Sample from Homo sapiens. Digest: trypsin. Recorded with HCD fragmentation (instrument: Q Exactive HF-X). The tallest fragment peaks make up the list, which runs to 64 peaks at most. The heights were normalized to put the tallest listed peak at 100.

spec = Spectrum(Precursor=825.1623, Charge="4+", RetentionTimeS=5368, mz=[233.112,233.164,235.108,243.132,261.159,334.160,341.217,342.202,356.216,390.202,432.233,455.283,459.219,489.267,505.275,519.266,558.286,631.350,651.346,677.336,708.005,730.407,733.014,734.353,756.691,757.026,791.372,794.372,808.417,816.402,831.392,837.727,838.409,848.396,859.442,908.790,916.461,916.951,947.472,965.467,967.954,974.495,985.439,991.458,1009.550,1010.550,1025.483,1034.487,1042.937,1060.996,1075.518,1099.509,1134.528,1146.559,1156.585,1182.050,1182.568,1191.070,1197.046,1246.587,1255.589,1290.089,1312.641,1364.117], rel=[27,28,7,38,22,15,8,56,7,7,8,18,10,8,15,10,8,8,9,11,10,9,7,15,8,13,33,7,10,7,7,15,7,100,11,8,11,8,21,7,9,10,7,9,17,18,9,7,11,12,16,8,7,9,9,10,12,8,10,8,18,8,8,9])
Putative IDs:
#1 VIELFSVCTNEDPKDRPSAAHIVEALETDV: 60%
Fragment ions: [(233.11, "y2"), (334.16, "y3"), (342.20, "b3"), (356.22, "internal IEL"), (390.20, "internal ELF"), (455.28, "b4"), (1146.56, "b21-H2O(2+)"), (1246.59, "y23-H2O(2+)"), (1255.59, "y23(2+)")]